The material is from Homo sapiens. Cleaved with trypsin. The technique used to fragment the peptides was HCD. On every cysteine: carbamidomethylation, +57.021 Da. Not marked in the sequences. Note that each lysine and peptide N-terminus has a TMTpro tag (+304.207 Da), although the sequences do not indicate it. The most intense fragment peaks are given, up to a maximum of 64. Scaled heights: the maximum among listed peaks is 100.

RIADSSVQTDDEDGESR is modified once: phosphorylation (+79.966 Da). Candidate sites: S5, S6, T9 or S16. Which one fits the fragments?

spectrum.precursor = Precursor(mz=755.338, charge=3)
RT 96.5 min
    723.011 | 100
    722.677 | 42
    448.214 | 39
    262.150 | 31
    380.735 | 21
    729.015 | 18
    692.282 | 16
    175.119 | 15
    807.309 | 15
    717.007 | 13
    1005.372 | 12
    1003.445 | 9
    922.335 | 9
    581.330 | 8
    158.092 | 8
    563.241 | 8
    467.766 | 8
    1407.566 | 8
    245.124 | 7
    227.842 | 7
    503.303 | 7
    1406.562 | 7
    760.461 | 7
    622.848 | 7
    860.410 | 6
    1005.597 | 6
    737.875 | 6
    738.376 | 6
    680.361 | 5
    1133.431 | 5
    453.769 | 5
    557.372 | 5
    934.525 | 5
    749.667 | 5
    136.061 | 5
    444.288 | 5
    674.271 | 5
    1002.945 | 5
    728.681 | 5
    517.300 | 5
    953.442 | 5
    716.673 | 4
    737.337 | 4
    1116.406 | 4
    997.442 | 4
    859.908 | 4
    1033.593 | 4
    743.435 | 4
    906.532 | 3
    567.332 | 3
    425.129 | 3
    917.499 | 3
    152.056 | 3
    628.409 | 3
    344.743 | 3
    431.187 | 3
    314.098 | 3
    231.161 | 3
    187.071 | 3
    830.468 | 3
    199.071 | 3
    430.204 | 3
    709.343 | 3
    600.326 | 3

There is a fit between b(6)²⁺ at 467.766, b(8)²⁺ at 581.330 and b(6) at 934.525 and T9, and none between b(6)²⁺ at 467.766, b(8)²⁺ at 581.330 and b(6) at 934.525 and S6. b(6)²⁺ at 467.766, b(8)²⁺ at 581.330 and b(6) at 934.525 can be explained by T9 but not by S5. On the basis of y(2) at 262.150, y(4) at 448.214 and y(6) at 692.282, the site that fits is T9, not S16. The answer is T9, corresponding to RIADSSVQT[+79.9663]DDEDGESR.

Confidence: almost certain
Assignments:
158.09: y(1)-NH3
175.12: y(1)
187.07: int. AD
231.16: b(1)²⁺
245.12: y(2)-NH3
262.15: y(2)
380.74: b(4)²⁺
430.20: y(4)-H2O
431.19: y(4)-NH3
448.21: y(4)
467.77: b(6)²⁺
517.30: b(7)²⁺
557.37: b(2)-NH3
563.24: y(5)
581.33: b(8)²⁺
622.85: b(9)-H3PO4²⁺
628.41: b(3)-NH3
674.27: y(6)-H2O
680.36: b(10)-H3PO4²⁺
692.28: y(6)
722.68: p-H3PO4³⁺
723.01: p-H3PO4³⁺ 13C
737.88: b(11)-H3PO4²⁺
738.38: b(11)-H3PO4²⁺ 13C
743.44: b(4)-NH3
749.67: p-NH3³⁺
760.46: b(4)
807.31: y(7)
830.47: b(5)-NH3
859.91: b(13)-H3PO4²⁺
860.41: b(13)-H3PO4²⁺ 13C
906.53: a(6)
917.50: b(6)-NH3
922.34: y(8)
934.53: b(6)
1005.37: y(9)-H3PO4
1005.60: a(7)
1033.59: b(7)
1133.43: y(10)-H3PO4
1406.56: y(13)-H3PO4
1407.57: y(13)-H3PO4 13C